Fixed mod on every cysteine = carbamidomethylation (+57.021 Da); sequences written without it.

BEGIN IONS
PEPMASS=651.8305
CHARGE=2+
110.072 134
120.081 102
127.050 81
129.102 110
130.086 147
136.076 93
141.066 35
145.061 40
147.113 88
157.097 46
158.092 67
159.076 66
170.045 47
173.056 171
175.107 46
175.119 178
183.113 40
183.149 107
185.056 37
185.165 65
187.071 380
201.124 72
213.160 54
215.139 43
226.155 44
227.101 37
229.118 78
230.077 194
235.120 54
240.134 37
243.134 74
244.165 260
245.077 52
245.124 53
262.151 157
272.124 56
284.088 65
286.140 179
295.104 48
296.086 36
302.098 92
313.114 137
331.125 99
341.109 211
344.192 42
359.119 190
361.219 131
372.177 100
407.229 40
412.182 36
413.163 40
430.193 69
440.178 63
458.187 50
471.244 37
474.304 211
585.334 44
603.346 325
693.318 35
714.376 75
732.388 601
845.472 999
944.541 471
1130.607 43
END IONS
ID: GDGEVLEEIVSR
ID confidence: 99%
Modifications: none; Precursor mass error: +0.1 ppm; Matched intensity: 74%; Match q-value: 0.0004; Neutral mass: 1301.646 Da; Residues the ladder does not order: G1-D2
Assigned peaks: 175.12 y1 | 262.15 y2 | 361.22 y3 | 474.30 y4 | 603.35 y5 | 732.39 y6 | 845.47 y7 | 944.54 y8 | 1130.61 y10 | 173.06 b2 | 230.08 b3 | 359.12 b4 | 458.19 b5 | 158.09 y1-NH3 | 245.12 y2-NH3 | 344.19 y3-NH3 | 585.33 y5-H2O | 714.38 y6-H2O | 341.11 b4-H2O | 440.18 b5-H2O | 145.06 a2 | 331.13 a4 | 430.19 a5 | 159.08 internal-GE-CO | 185.17 internal-VL-CO | 187.07 internal-GE | 201.12 internal-EV-CO | 213.16 internal-VL | 215.14 internal-LE-CO | 229.12 internal-EV | 243.13 internal-LE | 284.09 internal-DGE-H2O | 286.14 internal-GEV | 302.10 internal-DGE | 372.18 internal-LEE | 471.24 internal-EVLE

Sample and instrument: Organisms in this study: Spodoptera frugiperda and Trichoplusia ni. Sample conditions: strain: Sf21; material: cells; extract: tryptic peptides, high pH reversed-phase prefractionated; method: MaxQuant Andromeda peak list, HCD FTMS. The sample was digested using trypsin. Fragment peaks have been charge-reduced to 1+ wherever their charge could be determined.